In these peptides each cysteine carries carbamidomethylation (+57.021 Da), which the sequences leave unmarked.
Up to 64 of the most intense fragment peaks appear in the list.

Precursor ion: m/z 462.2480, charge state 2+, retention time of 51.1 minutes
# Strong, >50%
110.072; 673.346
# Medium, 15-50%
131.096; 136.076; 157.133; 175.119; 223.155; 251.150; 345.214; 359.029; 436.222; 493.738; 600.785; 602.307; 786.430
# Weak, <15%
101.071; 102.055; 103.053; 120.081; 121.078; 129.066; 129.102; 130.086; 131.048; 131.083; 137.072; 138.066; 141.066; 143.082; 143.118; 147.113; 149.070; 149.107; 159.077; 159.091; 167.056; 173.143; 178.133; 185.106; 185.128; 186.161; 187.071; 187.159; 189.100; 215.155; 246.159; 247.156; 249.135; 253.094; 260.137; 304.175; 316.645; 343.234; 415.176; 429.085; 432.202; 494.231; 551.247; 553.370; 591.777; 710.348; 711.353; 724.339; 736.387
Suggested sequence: HLAGLPCR
ID confidence: near certain, 99%
Calculated monoisotopic mass: 922.4807 Da
Matched intensity: 46%
Backbone bonds with an ion: 5 of 7
Stretches of unproven order: G4-L5, P6-C7
Peak assignments: 101.071 internal AG-CO | 110.072 immonium H | 129.066 internal AG | 157.133 internal LA-CO | 175.119 y(1) | 185.128 internal LA | 223.155 a(2) | 251.150 b(2) | 304.175 b(3)-H2O | 415.176 y(3)-NH3 | 432.202 y(3) | 602.307 y(5) | 673.346 y(6) | 786.430 y(7)

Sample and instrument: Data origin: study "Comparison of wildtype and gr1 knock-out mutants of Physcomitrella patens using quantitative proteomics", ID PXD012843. In terms of species, the sample is from Physcomitrium patens. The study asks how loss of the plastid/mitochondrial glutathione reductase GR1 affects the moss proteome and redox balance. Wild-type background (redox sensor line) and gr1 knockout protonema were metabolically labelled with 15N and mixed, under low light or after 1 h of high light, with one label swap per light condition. 15N metabolic labelling of protonema, mill homogenisation, SDS extraction, FASP tryptic digestion; nanoLC C18 50 cm gradient on Q Exactive Plus, positive mode, top-12 HCD data-dependent acquisition. Experimental condition: material: protonema; treatment: high light; time: 1 h; mixed genotypes: wild type background (plastid roGFP2 sensor line) and gr1 knockout. Proteins were proteolysed with trypsin. Fragmentation = HCD.